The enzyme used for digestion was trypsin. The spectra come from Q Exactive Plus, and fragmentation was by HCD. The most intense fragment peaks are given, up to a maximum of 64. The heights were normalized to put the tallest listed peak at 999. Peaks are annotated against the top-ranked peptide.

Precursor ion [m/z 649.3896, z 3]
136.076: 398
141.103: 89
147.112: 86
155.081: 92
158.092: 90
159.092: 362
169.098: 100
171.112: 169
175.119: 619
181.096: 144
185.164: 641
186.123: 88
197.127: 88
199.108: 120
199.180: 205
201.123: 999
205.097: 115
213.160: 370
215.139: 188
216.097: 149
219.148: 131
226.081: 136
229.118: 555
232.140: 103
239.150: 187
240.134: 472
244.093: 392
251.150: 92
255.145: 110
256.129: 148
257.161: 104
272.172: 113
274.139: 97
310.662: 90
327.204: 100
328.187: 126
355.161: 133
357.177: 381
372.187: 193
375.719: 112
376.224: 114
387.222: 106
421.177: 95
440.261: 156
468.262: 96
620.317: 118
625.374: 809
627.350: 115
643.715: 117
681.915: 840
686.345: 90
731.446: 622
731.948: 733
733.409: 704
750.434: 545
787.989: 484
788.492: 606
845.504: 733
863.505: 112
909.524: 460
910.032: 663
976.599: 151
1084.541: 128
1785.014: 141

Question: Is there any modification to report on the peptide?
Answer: Modifications to report: none.

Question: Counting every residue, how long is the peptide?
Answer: Length: 18 residues.

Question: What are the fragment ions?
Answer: 175.119: y1 | 272.172: y2 | 440.261: y4 | 750.434: y7 | 375.719: y7²⁺ | 863.505: y8 | 976.599: y9 | 625.374: y12²⁺ | 681.915: y13²⁺ | 731.446: y14²⁺ | 787.989: y15²⁺ | 845.504: y16²⁺ | 909.524: y17²⁺ | 257.161: b2 | 372.187: b3 | 158.092: y1-NH3 | 255.145: y2-NH3 | 733.409: y7-NH3 | 239.150: b2-H2O | 240.134: b2-NH3 | 355.161: b3-NH3 | 643.715: precursor-NH3³⁺ | 141.103: int(PA-CO) | 155.081: int(PG) | 169.098: int(PA) | 185.164: int(IV-CO) | 197.127: int(IT-H2O) | 201.123: int(DI-CO) | 213.160: int(IV) | 215.139: int(IT) | 216.097: int(QD-CO) | 229.118: int(DI) | 244.093: int(QD) | 256.129: int(TTA-H2O) | 274.139: int(TTA) | 328.187: int(DIV) | 357.177: int(QDI) | 387.222: int(ITTA) | 731.948: y14²⁺ isotope | 788.492: y15²⁺ isotope | 910.032: y17²⁺ isotope

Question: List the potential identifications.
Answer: KQDIVITTALIPGRPAPR 0.99

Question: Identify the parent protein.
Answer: NAD(P) transhydrogenase subunit alpha part 1 (pntA, A0A9W6LQU9, Methylocystis echinoides), residues 252 to 269.

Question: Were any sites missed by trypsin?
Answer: 1 (after K1).